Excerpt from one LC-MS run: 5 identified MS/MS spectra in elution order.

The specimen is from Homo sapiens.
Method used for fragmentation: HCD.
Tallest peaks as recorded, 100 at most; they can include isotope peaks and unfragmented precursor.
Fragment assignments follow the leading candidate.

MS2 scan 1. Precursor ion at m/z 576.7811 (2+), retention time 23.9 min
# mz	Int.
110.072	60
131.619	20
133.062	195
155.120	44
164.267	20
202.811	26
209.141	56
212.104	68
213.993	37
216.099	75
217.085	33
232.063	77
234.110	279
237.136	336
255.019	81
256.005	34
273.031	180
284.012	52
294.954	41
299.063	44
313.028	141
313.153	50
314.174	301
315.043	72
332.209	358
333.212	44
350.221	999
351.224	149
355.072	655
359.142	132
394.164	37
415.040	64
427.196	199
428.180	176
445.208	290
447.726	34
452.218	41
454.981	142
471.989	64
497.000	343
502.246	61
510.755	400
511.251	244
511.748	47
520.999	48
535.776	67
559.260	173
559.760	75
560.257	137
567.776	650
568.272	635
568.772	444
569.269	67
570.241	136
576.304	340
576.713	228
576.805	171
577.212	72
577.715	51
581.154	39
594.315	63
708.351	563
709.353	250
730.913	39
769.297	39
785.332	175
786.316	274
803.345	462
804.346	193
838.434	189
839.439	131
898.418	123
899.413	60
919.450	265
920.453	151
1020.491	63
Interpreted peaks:
b3 350.22
parent-H2O++ 567.78
parent-H2O++ 13C 568.27
b6 708.35
y7 803.35
parent-H2O++ 13C2 568.77
b9++ 510.76
b3-H2O 332.21
b2 237.14
y4 445.21
y2 234.11
y7-NH3 786.32
b8 919.45
b6 13C 709.35
y4-H2O 427.20
y1 133.06
y7 13C 804.35
y4-NH3 428.18
y7-H2O 785.33
y5 559.26
b8 13C 920.45
b3 13C 351.22
internal PM(+15.99)NPN 570.24
internal PM(+15.99)N 359.14
y8-H2O 898.42
y2-H2O 216.10
internal NP 212.10
parent-H2O++ 13C3 569.27
b9 1020.49
b5 594.32
b9-NH3++ 502.25
immonium H 110.07
y8-H2O 13C 899.41
a2 209.14
internal PNT 313.15
b3-H2O 13C 333.21
y2-NH3 217.09
Suggested sequence: HVIPM(+15.99)NPNTN (near certain)

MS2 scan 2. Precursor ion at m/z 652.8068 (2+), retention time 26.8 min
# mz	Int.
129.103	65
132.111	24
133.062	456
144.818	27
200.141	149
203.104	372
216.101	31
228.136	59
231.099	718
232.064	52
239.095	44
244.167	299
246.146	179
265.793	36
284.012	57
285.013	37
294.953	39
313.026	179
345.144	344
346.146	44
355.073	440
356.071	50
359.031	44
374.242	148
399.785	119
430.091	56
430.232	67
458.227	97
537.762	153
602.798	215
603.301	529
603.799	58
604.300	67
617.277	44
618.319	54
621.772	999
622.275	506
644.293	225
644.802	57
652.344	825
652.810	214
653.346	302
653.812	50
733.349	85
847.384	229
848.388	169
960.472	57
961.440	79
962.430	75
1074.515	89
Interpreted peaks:
b2 231.10
y1 133.06
a2 203.10
b3 345.14
y7 847.38
parent-NH3++ 644.29
parent++ 652.81
y2 246.15
y7 13C 848.39
y9++ 537.76
y3 374.24
b4 458.23
y9 1074.52
y6 733.35
a4 430.23
y2-H2O 228.14
y8 960.47
y5 618.32
b3 13C 346.15
Suggested sequence: TENLNDDEKLN (near certain)

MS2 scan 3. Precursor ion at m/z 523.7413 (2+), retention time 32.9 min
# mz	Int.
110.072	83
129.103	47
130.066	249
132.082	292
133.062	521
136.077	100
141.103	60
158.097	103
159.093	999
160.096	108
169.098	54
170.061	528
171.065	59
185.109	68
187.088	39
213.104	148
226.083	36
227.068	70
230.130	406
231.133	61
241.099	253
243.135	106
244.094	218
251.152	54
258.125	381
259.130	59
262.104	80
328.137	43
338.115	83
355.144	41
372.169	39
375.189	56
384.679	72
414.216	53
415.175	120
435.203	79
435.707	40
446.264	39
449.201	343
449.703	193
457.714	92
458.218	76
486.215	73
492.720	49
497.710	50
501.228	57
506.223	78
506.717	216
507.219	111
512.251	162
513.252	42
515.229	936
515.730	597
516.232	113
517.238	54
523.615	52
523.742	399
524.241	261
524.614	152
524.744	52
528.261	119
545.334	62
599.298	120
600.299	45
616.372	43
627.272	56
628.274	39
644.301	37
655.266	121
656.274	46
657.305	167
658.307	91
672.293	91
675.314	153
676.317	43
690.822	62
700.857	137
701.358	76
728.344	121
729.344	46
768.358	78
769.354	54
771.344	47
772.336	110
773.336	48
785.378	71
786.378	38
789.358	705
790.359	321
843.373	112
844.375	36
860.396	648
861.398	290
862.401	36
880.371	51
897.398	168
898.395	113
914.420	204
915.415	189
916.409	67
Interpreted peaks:
immonium W 159.09
parent-NH3++ 515.23
y6 789.36
y7 860.40
parent-NH3++ 13C 515.73
y1 133.06
a2 230.13
parent++ 523.74
b2 258.13
b7-NH3++ 449.20
y6 13C 790.36
y7 13C 861.40
parent++ 13C 524.24
y2-H2O 244.09
b7 914.42
b7-NH3++ 13C 449.70
b7 13C 915.42
b7-NH3 897.40
y5-H2O 657.31
y4 512.25
y5 675.31
b5-NH3 655.27
internal NYH 415.18
internal NYHL 528.26
parent-NH3++ 13C2 516.23
b7-NH3 13C 898.40
y7-NH3 843.37
y6-NH3 772.34
immonium W 13C 160.10
internal LE 243.14
immonium Y 136.08
b7++ 457.71
b5 672.29
y5-H2O 13C 658.31
immonium H 110.07
y2 262.10
b6-NH3 768.36
b7++ 13C 458.22
internal ANYH 486.22
b6-NH3++ 384.68
b6 785.38
a2 13C 231.13
b2 13C 259.13
y3 375.19
internal HL 251.15
internal YHL 414.22
parent++ 13C2 524.74
y6-NH3 13C 773.34
y6-H2O 771.34
b5-NH3 13C 656.27
y5 13C 676.32
b5-NH3++ 328.14
y4 13C 513.25
b3-NH3 355.14
b3 372.17
b6 13C 786.38
a5 644.30
y7-NH3 13C 844.38
y7 13C2 862.40
Suggested sequence: WANYHLEN (near certain)

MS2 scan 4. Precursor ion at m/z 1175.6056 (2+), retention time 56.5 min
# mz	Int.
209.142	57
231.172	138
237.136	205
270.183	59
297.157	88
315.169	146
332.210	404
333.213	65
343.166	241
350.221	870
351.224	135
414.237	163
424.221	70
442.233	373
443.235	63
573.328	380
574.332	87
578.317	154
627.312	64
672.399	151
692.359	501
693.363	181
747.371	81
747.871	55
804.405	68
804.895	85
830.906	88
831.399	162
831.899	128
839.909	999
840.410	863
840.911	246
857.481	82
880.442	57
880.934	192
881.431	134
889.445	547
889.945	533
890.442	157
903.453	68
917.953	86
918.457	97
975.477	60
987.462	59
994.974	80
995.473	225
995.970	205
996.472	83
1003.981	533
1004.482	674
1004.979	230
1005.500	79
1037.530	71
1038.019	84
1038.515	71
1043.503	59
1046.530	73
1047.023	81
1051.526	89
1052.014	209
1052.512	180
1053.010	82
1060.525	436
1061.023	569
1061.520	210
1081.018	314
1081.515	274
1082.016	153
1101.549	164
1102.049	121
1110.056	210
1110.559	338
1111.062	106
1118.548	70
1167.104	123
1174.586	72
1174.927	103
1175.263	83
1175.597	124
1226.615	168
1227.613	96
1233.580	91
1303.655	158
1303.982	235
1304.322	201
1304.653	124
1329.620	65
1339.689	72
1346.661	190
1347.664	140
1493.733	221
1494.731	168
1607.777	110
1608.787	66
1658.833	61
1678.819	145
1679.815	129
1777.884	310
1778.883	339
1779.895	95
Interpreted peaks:
b15++ 839.91
b3 350.22
b15++ 13C 840.41
b19++ 13C 1004.48
b20++ 13C 1061.02
b16++ 889.45
b16++ 13C 889.95
b19++ 1003.98
b6 692.36
b20++ 1060.53
b3-H2O 332.21
y6 573.33
b16 13C 1778.88
b21++ 13C 1110.56
b16 1777.88
b15++ 13C2 840.91
internal NDL 343.17
b19++ 13C2 1004.98
b19-NH3++ 995.47
b13 1493.73
b20++ 13C2 1061.52
b21++ 1110.06
b20-NH3++ 1052.01
b19-NH3++ 13C 995.97
b2 237.14
b16-NH3++ 880.93
b12 1346.66
b6 13C 693.36
b20-NH3++ 13C 1052.51
b13 13C 1494.73
b21-NH3++ 1101.55
b15-NH3++ 831.40
b16++ 13C2 890.44
b5 578.32
y7 672.40
b15 1678.82
b12 13C 1347.66
y2 231.17
b3 13C 351.22
b16-NH3++ 13C 881.43
b15 13C 1679.82
b15-NH3++ 13C 831.90
b21-NH3++ 13C 1102.05
b14 1607.78
b21++ 13C2 1111.06
b17++ 13C 918.46
b16 13C2 1779.90
b11 1233.58
b20-H2O++ 1051.53
b15-H2O++ 830.91
y6 13C 574.33
b17++ 917.95
b19-NH3++ 13C2 996.47
b20-NH3++ 13C2 1053.01
y9 857.48
b13++ 747.37
b19-H2O++ 994.97
b10 1118.55
b8 903.45
b14 13C 1608.79
b3-H2O 13C 333.21
b18++ 975.48
internal GIV 270.18
b16-H2O++ 880.44
a2 209.14
b13++ 13C 747.87
Suggested sequence: HVIPMNPNTNDLFNAVGDGIVL (near certain)

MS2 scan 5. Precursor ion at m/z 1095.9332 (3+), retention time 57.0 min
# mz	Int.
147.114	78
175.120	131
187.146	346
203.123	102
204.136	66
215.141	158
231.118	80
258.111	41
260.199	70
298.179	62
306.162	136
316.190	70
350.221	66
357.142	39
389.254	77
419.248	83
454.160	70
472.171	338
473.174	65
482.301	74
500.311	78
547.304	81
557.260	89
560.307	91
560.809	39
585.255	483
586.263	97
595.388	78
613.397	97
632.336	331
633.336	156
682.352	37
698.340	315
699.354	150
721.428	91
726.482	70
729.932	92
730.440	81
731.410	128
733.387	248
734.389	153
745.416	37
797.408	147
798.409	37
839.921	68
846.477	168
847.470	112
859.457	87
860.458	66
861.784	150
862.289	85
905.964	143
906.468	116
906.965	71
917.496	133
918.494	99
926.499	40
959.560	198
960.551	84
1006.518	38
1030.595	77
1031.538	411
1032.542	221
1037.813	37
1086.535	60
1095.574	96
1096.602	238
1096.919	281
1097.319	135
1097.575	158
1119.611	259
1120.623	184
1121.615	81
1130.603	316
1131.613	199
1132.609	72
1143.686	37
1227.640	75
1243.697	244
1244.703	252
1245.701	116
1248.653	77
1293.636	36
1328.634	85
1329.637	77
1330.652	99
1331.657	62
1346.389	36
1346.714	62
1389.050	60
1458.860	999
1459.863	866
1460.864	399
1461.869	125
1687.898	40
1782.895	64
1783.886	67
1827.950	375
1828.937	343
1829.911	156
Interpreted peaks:
y12 1458.86
y12 13C 1459.86
y12 13C2 1460.86
b17 1827.95
b21-H2O++ 1119.61
y5 733.39
y7 959.56
y6 846.48
y5 13C 734.39
b17-NH3++ 905.96
y2 306.16
y1 175.12
y12 13C3 1461.87
b17-NH3++ 13C 906.47
y12++ 729.93
y12-NH3++ 721.43
y3 419.25
y12++ 13C 730.44
y4 547.30
y8 1030.60
b17-NH3++ 13C2 906.97
internal TLT 316.19
internal TLT-H2O 298.18
y9 1143.69
Suggested sequence: (+42.01)-KFSLVGIGGQDLNEGNRTLTLALIWQLMR (very likely)